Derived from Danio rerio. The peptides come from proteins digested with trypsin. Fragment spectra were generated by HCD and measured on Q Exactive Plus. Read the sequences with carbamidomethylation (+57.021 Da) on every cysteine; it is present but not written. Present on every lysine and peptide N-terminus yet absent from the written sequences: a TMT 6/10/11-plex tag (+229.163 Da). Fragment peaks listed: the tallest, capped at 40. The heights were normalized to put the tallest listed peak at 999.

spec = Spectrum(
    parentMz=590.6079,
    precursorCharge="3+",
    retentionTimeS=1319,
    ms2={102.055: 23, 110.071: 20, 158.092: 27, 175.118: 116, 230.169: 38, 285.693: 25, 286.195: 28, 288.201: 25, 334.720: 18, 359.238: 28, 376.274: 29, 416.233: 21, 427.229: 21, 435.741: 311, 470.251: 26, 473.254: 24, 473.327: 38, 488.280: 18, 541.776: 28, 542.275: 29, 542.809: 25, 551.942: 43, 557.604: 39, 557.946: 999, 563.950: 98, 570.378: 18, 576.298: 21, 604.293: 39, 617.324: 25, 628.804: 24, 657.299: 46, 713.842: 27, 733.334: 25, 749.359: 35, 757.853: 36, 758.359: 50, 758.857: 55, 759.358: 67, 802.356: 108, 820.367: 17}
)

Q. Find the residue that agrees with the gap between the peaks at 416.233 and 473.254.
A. The spacing of 57.021 matches glycine (G), whose residue mass is 57.021.

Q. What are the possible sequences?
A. GEGMES(ph)PREEIAR
Estimated confidence: firm, 99%

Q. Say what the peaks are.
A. 102.055: E immonium | 158.092: y1-17 | 175.118: y1 | 230.169: intact tag | 359.238: y3 | 416.233: b2 | 427.229: y7-17^2 | 435.741: y7^2 | 470.251: y8-98^2 | 473.254: b3 | 488.280: y4 | 557.946: p-98^3 | 576.298: a4 | 604.293: b4 | 617.324: y5 | 628.804: y11-98^2 | 657.299: b10-98^2 | 713.842: b11-98^2 | 733.334: b5 | 749.359: b12-98^2 | 802.356: b6-98

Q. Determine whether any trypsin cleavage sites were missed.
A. Number missed: 1, directly after R8.

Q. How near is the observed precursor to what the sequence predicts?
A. Calc. m/z 590.6079, error 0.0 ppm.